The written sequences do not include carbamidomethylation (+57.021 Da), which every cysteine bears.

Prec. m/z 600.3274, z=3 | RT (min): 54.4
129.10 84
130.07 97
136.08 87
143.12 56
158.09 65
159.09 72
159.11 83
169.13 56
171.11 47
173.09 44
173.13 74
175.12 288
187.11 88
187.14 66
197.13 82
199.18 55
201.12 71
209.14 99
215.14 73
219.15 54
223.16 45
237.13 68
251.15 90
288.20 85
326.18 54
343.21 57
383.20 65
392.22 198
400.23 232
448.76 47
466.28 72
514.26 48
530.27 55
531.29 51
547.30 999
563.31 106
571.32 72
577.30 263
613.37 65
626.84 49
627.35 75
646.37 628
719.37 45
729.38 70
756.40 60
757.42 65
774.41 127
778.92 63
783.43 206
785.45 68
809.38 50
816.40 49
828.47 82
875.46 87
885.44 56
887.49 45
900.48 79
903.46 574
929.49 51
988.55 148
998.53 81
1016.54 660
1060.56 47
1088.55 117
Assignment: ELRDLFELHVFGPAR 0.99
Modified residues: none; Explained intensity: 69%; Bonds covered: 10 of 14; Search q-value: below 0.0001; Protein's organism: Frankia alni; Measured neutral mass: 1797.960 Da; Residues whose order the peaks leave open: E1-L2, R3-L5, P13-A14
Fragment ions:
m/z 158.09: y1-NH3
m/z 175.12: y1
m/z 209.14: int HV-CO
m/z 215.14: a2
m/z 223.16: int LH-CO
m/z 237.13: int HV
m/z 251.15: int LH
m/z 326.18: y3-NH3
m/z 343.21: y3
m/z 383.20: y4-NH3
m/z 392.22: y7++
m/z 400.23: y4
m/z 448.76: y8++
m/z 530.27: y5-NH3
m/z 547.30: y5
m/z 577.30: b9++
m/z 626.84: b10++
m/z 627.35: b5
m/z 646.37: y6
m/z 756.40: b6-H2O
m/z 774.41: b6
m/z 778.92: y13++
m/z 783.43: y7
m/z 875.46: a7
m/z 903.46: b7
m/z 988.55: a8
m/z 998.53: b8-H2O
m/z 1016.54: b8

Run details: The biological source of the sample is Frankia alni ACN14a. Sample conditions: strain: ACN14a. Proteolysis was carried out with trypsin. The experiment used Q Exactive as its mass spectrometer.